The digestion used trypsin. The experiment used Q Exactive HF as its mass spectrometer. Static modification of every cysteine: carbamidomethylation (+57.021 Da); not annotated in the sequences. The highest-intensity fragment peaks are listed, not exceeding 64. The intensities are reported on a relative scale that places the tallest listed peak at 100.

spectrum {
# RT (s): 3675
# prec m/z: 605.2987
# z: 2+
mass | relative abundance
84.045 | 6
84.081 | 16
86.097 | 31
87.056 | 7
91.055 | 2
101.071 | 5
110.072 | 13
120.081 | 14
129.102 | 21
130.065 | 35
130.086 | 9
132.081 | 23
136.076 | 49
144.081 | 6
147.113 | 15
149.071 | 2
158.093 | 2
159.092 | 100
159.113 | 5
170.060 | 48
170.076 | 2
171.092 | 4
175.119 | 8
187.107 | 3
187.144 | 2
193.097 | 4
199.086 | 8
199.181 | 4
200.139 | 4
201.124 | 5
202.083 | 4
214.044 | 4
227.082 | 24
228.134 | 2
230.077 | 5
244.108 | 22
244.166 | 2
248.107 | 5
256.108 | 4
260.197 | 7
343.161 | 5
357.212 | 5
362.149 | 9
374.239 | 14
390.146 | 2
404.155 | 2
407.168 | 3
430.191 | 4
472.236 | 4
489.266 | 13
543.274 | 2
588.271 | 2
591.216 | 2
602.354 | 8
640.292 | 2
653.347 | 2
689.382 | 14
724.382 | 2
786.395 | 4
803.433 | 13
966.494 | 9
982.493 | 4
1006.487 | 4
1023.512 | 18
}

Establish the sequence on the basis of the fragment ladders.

The precursor, m/z 605.2987 with charge state 2+, has neutral mass 1208.583 Da.

The y ladder begins at 19.018 (water plus a proton) and is read from the C-terminus:
y1 147.113: +128.095 = K
y2 260.197: +113.084 = L/I
y3 374.239: +114.042 = N
y4 489.266: +115.027 = D
y5 602.354: +113.088 = L/I
y6 689.382: +87.028 = S
y7 803.433: +114.051 = N
y8 966.494: +163.061 = Y
y9 1023.512: +57.018 = G
End of the y ladder to MH+: 186.08 = W

From a start of one proton (1.007), the b ions read from the N-terminal end:
b2 244.108: +243.101 = a gap, perhaps D + Q, or E + N, or G + W
b3 407.168: +163.060 = Y

Matched to WGYNSLDNLK, 1208.583 Da calc. The ladders do not distinguish L from I.

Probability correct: 0.99
Peak assignments:
84.081  imm K-NH3
86.097  imm L/I
87.056  imm N
129.102  y1-H2O
130.086  y1-NH3
136.076  imm Y
147.113  y1
159.092  imm W
200.139  int. NL-CO
201.124  int. SL
202.083  int. NS
228.134  int. NL
230.077  int. DN
244.108  b2
260.197  y2
343.161  int. LDN
357.212  y3-NH3
374.239  y3
407.168  b3
430.191  int. NSLD
472.236  y4-NH3
489.266  y4
591.216  b5-NH3
602.354  y5
689.382  y6
786.395  y7-NH3
803.433  y7
966.494  y8
1006.487  y9-NH3
1023.512  y9